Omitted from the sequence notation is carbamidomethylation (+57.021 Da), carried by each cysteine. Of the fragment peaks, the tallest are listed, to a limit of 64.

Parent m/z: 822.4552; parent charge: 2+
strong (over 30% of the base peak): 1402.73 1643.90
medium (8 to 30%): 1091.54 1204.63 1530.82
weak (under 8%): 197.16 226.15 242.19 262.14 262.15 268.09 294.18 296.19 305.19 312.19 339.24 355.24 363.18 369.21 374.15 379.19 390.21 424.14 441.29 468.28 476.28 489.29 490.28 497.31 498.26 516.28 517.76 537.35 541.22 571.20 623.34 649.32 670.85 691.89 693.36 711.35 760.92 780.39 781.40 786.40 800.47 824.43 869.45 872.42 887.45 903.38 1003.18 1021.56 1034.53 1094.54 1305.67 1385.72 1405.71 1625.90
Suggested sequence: IKPTLGFTYFLTDK 99%
Modifications: none | Matched intensity: 81% | Cleavages seen: 12 of 13 | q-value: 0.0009 | From protein: OmpW family outer membrane cation channel (ompW, A0A0H3C811) | Residues: 67-80 | Species: Caulobacter vibrioides
Identified fragments: {"1402.73": "y12", "1643.90": "p", "1530.82": "y13", "1091.54": "y9", "1204.63": "y10", "623.34": "y5", "1034.53": "y8", "887.45": "y7", "312.19": "internal PTL", "1305.67": "y11", "786.40": "y6", "476.28": "y4", "226.15": "internal KP", "294.18": "internal PTL-H2O", "262.14": "y2", "363.18": "y3", "516.28": "internal PTLGF", "693.36": "y12-NH3++", "1385.72": "y12-NH3", "517.76": "y8++", "1021.56": "b9", "242.19": "b2", "339.24": "b3", "869.45": "y7-H2O", "691.89": "b12++"}

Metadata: Source species: Caulobacter vibrioides NA1000. Recorded for this sample: strain: NA1000; material: whole cells. Enzymatic digestion was performed using trypsin. The instrument used was timsTOF Pro.